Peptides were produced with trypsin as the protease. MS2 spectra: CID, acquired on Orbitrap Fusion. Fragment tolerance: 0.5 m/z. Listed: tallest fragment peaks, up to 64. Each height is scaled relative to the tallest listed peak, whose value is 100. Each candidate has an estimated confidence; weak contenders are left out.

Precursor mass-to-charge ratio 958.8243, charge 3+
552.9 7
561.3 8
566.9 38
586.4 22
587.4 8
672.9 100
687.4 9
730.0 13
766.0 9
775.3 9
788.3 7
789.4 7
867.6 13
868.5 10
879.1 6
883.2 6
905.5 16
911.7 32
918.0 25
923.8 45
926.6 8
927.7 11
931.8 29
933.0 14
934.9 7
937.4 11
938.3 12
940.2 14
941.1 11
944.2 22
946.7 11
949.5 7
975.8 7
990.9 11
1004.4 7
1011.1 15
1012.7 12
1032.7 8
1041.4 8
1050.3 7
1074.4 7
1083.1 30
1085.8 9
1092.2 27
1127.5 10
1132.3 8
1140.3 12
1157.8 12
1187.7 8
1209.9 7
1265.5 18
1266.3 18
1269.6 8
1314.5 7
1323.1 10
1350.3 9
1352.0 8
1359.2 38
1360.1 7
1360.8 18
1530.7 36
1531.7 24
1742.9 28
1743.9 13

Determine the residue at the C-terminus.
Arginine, symbol R.

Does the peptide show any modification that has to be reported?
Yes. Modification entry: a TMT 6/10/11-plex tag on the N-terminus and a TMT 6/10/11-plex tag on K6.

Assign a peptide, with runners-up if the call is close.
{"[TMT6plex]-DSETLK[TMT6plex]PDNFEESGYTFIAPR": "99%"}

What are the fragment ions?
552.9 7 ?
561.3 8 b3+
566.9 38 b6++
586.4 22 y5-NH3+
587.4 8 y5-NH3+ 13C
672.9 100 b8++
687.4 9 y6-NH3+
730.0 13 b9++
766.0 9 y13++
775.3 9 b5+
788.3 7 ?
789.4 7 ?
867.6 13 y7+
868.5 10 y7+ 13C
879.1 6 ?
883.2 6 ?
905.5 16 ?
911.7 32 ?
918.0 25 ?
923.8 45 b12-H2O++
926.6 8 ?
927.7 11 ?
931.8 29 ?
933.0 14 ?
934.9 7 ?
937.4 11 ?
938.3 12 ?
940.2 14 ?
941.1 11 ?
944.2 22 ?
946.7 11 ?
949.5 7 ?
975.8 7 ?
990.9 11 ?
1004.4 7 b14++
1011.1 15 ?
1012.7 12 ?
1032.7 8 ?
1041.4 8 ?
1050.3 7 ?
1074.4 7 ?
1083.1 30 ?
1085.8 9 ?
1092.2 27 ?
1127.5 10 ?
1132.3 8 ?
1140.3 12 ?
1157.8 12 y18++
1187.7 8 ?
1209.9 7 ?
1265.5 18 y20++
1266.3 18 ?
1269.6 8 y11+
1314.5 7 ?
1323.1 10 ?
1350.3 9 ?
1352.0 8 ?
1359.2 38 ?
1360.1 7 ?
1360.8 18 ?
1530.7 36 y13+
1531.7 24 y13+ 13C
1742.9 28 y15+
1743.9 13 y15+ 13C

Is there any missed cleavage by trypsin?
No missed sites.